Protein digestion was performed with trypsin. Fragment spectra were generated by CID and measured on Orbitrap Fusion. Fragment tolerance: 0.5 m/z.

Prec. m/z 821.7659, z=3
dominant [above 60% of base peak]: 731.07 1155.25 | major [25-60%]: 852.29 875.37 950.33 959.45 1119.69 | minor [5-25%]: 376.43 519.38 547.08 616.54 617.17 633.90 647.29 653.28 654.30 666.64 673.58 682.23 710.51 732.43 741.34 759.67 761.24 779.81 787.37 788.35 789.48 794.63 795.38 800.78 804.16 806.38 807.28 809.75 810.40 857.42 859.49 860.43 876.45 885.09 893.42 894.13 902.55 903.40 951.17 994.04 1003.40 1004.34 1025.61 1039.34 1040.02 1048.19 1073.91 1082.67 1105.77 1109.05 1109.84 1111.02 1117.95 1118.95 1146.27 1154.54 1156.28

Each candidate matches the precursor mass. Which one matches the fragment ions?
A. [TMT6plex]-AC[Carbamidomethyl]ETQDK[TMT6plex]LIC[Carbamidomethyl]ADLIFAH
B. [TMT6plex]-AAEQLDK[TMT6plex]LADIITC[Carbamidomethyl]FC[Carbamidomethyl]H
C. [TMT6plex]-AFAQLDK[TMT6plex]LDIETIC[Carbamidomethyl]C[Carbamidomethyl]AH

Answer: C

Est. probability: 0.99
Peak labels:
  519.38 b3
  547.08 y4
  616.54 y10++
  617.17 b7++
  647.29 b4
  673.58 b8++
  731.07 b9++
  732.43 a5
  761.24 y6
  787.37 b10++
  795.38 y11++
  852.29 y12++ or b11++
  857.42 b6-H2O
  875.37 b6
  876.45 b6 isotope
  893.42 b12-H2O++
  902.55 b12++
  959.45 b13++
  1003.40 y8
  1004.34 y8 isotope
  1039.34 b14++
  1118.95 b15++
  1154.54 b16++